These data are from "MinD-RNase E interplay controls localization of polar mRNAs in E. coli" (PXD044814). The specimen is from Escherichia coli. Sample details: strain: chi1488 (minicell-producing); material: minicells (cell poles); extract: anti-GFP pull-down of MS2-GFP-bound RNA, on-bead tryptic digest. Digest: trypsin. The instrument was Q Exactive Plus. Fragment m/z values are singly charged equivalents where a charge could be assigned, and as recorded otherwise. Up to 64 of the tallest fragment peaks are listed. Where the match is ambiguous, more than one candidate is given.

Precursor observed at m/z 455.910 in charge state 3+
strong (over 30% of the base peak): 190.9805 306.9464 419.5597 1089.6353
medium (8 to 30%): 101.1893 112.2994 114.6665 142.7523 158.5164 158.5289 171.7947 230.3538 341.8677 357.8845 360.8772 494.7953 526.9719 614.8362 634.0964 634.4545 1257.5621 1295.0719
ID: M[+15.9949]ETIAKHRHAR
Probability: 0.60
Other contenders: n/a
Matched peaks: y8^2 494.80, y9 1089.64